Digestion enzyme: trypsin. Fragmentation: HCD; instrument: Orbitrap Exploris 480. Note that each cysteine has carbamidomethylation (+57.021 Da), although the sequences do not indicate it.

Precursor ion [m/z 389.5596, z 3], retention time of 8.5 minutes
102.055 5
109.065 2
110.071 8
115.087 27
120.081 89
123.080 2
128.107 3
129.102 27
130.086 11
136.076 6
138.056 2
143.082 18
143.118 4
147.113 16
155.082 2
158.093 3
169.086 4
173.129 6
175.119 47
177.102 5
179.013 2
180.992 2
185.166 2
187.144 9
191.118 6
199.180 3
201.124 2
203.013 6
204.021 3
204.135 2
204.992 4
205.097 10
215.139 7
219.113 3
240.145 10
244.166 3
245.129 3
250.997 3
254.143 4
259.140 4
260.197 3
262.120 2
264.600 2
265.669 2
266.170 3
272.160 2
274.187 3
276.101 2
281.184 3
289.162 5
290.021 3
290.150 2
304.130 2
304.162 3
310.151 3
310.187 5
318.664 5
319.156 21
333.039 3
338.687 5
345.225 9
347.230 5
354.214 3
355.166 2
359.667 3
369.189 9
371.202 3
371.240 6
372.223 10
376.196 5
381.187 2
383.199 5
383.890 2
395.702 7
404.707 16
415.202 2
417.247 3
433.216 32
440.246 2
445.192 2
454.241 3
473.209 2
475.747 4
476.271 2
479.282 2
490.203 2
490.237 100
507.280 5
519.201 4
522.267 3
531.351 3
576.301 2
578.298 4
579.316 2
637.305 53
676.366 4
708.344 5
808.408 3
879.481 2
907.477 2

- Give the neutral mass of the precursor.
  Evaluating 3 × (m/z − 1.00728) gives 1165.657 Da.

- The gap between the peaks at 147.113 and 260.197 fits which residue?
  That is a gap of 113.084, so it matches leucine or isoleucine (L/I) (residue mass 113.084).

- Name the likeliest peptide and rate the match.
  VRNHETAVLK, almost certain, 99%

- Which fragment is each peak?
  102.06 -> E immonium, 110.07 -> H immonium, 120.08 -> b2-NH3++, 129.10 -> y1-H2O, 130.09 -> y1-NH3, 147.11 -> y1, 177.10 -> b3-NH3++, 254.14 -> b4++, 260.20 -> y2, 272.16 -> int TAV, 310.15 -> b5-NH3++, 318.66 -> b5++, 369.19 -> b6++, 395.70 -> b7-H2O++, 404.71 -> b7++, 454.24 -> b8++, 479.28 -> a4, 507.28 -> b4, 531.35 -> y5, 808.41 -> b7, 879.48 -> a8, 907.48 -> b8

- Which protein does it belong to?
  SPFH domain-containing protein (FRZ02_26635, A0ABY3GV32, Streptomyces albidoflavus), residues 142 to 151; number of other genes with the same peptide: 1.

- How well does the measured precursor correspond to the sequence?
  Taking 389.5595 as the calculated m/z, the error equals +0.2 ppm.